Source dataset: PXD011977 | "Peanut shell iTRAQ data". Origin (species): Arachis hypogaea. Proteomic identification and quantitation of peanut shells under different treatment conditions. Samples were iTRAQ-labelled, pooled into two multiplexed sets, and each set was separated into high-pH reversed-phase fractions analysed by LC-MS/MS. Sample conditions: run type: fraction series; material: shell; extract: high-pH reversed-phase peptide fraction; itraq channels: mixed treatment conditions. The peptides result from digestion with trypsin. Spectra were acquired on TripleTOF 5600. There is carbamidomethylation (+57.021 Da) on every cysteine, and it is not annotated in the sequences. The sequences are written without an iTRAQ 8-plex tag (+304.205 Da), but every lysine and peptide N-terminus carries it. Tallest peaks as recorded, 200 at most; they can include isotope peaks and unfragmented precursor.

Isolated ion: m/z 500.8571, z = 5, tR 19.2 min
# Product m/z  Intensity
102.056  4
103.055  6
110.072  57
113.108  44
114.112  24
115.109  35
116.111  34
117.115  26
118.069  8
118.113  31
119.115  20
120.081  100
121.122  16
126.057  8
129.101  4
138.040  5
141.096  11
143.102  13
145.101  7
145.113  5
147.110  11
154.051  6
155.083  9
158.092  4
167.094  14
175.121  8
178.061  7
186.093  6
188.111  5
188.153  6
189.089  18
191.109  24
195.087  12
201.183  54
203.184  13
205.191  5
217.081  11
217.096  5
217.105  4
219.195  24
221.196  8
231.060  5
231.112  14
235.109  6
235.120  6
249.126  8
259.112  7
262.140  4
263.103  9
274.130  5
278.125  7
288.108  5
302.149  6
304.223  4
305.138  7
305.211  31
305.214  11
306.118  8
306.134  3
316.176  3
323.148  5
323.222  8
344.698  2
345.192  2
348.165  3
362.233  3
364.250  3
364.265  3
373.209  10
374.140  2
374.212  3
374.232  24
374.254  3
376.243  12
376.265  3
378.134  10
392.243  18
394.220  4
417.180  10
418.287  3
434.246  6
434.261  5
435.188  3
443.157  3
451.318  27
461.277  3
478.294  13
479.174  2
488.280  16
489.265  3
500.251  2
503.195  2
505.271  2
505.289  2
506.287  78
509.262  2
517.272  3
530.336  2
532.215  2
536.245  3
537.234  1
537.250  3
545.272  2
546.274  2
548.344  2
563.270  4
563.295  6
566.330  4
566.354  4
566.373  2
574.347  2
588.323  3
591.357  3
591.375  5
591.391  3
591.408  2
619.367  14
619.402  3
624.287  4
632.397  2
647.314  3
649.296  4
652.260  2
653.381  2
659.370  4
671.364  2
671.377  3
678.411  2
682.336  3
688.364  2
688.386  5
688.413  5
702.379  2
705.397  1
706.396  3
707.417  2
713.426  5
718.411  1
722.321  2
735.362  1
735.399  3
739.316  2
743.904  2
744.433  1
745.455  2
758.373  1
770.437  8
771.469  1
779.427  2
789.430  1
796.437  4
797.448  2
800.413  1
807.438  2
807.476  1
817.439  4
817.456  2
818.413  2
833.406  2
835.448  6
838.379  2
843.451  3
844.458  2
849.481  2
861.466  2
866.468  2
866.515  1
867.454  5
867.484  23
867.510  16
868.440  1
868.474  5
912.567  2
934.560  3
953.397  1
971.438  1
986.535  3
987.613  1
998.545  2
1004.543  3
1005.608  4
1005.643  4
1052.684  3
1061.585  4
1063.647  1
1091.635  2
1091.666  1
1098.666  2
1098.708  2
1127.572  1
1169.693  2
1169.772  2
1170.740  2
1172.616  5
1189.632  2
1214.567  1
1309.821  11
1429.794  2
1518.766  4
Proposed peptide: SNLSEFDDVQGHPGFDK
Match probability: 99%
Modified residues: only the fixed ones; Precursor error: -0.0 ppm; Bond coverage: 14 of 16; Protein: 2-oxoglutarate dehydrogenase, mitochondrial (Ahy_A04g017206, A0A445DAD3); Species: Arachis hypogaea; Observed mass: 2499.249 Da; Order not fixed by the main ion series: D7-V9
Matched peaks: 506.287: b(2), 110.072: H immonium, 113.108: tag reporter, 115.109: tag reporter, 116.111: tag reporter, 118.113: tag reporter, 305.211: cleaved tag, 451.318: y(1), 117.115: tag reporter, 114.112: tag reporter, 867.484: y(5), 119.115: tag reporter, 392.243: b(1), 121.122: tag reporter, 488.280: b(2)-H2O, 619.367: b(3), 478.294: a(2), 770.437: y(4), 434.246: y(5)++, 835.448: b(5), 302.149: internal-PGF, 323.148: internal-QGH, 688.386: b(4)-H2O, 591.375: a(3), 1172.616: y(8)-NH3, 713.426: y(3), 102.056: E immonium, 1518.766: y(11), 817.439: b(5)-H2O, 1061.585: y(7), 566.354: y(2), 364.250: a(1), 1004.543: y(6), 706.396: b(4), 986.535: y(6)-H2O, 489.265: b(2)-NH3, 1189.632: y(8), 818.413: b(5)-NH3, 479.174: internal-SEFD, 849.481: y(5)-H2O, 678.411: a(4), 548.344: y(2)-H2O, 833.406: y(12)++